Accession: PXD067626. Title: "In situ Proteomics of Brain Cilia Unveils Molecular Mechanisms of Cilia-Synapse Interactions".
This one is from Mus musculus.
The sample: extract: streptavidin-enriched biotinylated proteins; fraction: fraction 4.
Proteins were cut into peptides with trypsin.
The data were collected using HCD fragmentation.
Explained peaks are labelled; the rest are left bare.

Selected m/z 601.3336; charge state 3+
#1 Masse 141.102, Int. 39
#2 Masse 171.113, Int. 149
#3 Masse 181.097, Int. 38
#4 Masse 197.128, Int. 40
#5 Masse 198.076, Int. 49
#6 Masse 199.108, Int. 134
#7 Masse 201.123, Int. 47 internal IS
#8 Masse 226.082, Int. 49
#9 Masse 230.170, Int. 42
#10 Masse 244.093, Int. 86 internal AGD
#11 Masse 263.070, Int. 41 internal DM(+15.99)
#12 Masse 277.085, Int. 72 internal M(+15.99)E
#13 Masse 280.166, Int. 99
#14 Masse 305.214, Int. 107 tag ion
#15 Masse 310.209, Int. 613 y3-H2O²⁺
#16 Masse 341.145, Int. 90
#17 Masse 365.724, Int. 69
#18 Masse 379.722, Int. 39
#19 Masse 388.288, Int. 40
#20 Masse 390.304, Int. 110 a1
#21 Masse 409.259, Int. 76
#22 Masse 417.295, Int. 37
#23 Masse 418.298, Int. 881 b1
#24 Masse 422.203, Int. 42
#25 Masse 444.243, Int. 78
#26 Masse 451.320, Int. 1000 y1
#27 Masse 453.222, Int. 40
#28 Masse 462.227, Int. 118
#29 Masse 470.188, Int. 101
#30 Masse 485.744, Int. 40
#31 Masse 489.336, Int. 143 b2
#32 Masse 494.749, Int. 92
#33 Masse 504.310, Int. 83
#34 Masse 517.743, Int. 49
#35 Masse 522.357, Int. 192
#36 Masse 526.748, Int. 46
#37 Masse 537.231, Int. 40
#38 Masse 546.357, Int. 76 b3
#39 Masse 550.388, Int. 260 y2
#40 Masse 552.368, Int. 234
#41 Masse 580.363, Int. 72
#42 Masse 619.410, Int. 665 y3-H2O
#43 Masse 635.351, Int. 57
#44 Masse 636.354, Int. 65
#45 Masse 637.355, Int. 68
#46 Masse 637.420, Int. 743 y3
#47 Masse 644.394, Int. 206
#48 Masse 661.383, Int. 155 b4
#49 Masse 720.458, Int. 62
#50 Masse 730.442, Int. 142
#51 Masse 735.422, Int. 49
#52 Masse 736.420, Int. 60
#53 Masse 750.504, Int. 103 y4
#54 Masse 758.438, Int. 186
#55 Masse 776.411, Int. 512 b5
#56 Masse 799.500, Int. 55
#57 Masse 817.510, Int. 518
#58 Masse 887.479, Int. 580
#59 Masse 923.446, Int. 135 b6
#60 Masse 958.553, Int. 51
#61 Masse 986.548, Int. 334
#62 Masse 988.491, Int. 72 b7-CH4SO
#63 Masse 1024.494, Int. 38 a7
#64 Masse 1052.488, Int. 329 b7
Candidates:
1. (+304.21)-LAGDDM(+15.99)EISVK(+304.21) | 99%
Modified residues: a TMTpro tag on the N-terminus, oxidation on M6 and a TMTpro tag on K11
Monoisotopic mass: 1800.9788 Da
Precursor mass error: +0.1 ppm
Share of listed intensity explained: 57%
Bonds covered: 10 of 10
Stretches of unproven order: none